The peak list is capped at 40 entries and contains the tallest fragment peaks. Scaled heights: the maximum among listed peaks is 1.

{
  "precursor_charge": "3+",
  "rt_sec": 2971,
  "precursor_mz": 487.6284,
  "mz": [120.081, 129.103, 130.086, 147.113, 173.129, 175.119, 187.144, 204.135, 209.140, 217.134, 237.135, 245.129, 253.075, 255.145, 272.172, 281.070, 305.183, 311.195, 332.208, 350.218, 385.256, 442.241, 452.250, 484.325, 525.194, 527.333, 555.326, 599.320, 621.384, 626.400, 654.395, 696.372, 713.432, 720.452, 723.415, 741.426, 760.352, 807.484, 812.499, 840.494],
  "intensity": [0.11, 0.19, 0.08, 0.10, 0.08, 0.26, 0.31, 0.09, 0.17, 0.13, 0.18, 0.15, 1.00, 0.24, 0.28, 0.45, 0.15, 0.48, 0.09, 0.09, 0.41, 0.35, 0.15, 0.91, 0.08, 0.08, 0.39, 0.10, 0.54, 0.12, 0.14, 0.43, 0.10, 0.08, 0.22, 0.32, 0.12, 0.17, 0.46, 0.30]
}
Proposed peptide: RVGELVSVHVIPR
Posterior probability: 65%
Close rivals: RVGEVISVHVIPR (confidence 15%); RVGEIVSVHVIPR (confidence 15%)
Annotated peaks (top candidate): y(1) 175.119, y(2) 272.172, y(3) 385.256, y(4) 484.325, y(5) 621.384, y(5)^2+ 311.195, y(6) 720.452, y(7) 807.484, b(4) 442.241, b(5) 555.326, b(6) 654.395, b(7) 741.426, b(8) 840.494, y(2)-17 255.145, b(2)-17^2+ 120.081, b(7)-18 723.415, a(5) 527.333, a(6) 626.400, a(7) 713.432, a(8) 812.499, int. VH-28 209.140, int. VH 237.135, int. HVI 350.218

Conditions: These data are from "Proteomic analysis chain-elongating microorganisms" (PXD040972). Conditions of this sample: organism: Clostridium kluyveri-dominated enrichment culture; material: cell pellet; medium: mineral medium. The sample was digested using trypsin. Precursors were fragmented using HCD; instrument: Q Exactive.